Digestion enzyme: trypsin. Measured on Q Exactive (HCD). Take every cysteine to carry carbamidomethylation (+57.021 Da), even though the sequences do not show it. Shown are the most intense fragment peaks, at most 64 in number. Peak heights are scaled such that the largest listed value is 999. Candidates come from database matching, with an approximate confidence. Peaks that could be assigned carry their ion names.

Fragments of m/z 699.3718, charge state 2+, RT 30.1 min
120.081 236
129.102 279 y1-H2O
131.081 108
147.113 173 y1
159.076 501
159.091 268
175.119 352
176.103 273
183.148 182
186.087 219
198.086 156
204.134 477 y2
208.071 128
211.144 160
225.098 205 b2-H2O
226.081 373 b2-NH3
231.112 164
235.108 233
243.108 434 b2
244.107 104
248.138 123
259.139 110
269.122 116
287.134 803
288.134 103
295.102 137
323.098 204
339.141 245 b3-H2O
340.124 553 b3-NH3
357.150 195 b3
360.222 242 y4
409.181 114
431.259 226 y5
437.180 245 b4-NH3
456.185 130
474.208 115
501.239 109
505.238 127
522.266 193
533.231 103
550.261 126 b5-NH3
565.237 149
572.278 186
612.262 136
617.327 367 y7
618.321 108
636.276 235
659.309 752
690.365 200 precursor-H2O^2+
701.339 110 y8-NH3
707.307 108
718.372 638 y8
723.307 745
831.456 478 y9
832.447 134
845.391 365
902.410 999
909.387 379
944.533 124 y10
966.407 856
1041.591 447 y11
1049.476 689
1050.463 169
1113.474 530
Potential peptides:
1) QNNPLLTGEAGVGK: 99%
Calculated mass: 1396.7310 Da; Explained intensity: 34%; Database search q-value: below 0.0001; Observed mass: 1396.729 Da; Order not fixed by the main ion series: Q1-N2, G8-E9, G11-V12